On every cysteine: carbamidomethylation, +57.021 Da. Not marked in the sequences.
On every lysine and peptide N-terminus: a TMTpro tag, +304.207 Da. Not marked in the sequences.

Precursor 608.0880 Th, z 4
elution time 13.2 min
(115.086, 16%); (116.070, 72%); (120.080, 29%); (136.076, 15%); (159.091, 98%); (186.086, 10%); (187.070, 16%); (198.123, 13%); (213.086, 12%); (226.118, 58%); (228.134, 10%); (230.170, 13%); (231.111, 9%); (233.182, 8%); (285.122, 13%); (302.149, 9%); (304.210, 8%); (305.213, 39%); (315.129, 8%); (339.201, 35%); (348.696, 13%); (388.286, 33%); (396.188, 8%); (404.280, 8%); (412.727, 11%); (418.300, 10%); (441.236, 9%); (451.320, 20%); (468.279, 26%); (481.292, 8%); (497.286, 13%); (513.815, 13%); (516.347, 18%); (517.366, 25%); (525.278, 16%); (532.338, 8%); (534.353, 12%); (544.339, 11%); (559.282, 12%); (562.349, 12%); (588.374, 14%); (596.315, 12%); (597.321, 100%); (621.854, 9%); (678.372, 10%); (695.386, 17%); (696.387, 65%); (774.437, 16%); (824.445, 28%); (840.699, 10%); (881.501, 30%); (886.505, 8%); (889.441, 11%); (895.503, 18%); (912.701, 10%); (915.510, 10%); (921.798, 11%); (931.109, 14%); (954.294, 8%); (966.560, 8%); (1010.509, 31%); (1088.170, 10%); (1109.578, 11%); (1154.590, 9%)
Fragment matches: 116.070 y1, 120.080 imm F, 136.076 imm Y, 159.091 imm W, 186.086 internal QG, 187.070 internal GE, 198.123 internal PQ-CO, 226.118 internal PQ, 228.134 internal VQ, 302.149 y2, 305.213 whole tag, 315.129 internal QGE, 339.201 internal PQL, 468.279 b1, 516.347 internal TK-H2O, 525.278 y4-H2O, 534.353 internal TK, 597.321 b2, 678.372 b3-H2O, 696.387 b3, 824.445 b4, 895.503 b10^2+, 1010.509 b6, 1109.578 b7
ID: YEVQGEVFTKPQLWP, probability 99%
Mass error: -2.4 ppm
Share of listed intensity explained: 60%
Cleavages seen: 9 of 14
Source protein: C-reactive protein (CRP, P02741)
Protein positions: 210-224
Organism: Homo sapiens
Measured neutral mass: 2428.323 Da
Order not fixed by the main ion series: G5-E6, F8-K10, P11-L13

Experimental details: Organism(s): Homo sapiens. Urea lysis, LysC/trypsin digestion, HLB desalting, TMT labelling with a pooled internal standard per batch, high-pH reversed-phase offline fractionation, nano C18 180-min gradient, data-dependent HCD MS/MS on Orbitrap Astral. Experimental condition: run type: fraction series; material: spinal cord tissue; extract: high-pH reversed-phase peptide fraction; fraction: 05. Digested with trypsin. Spectra were recorded on Orbitrap Astral using HCD fragmentation.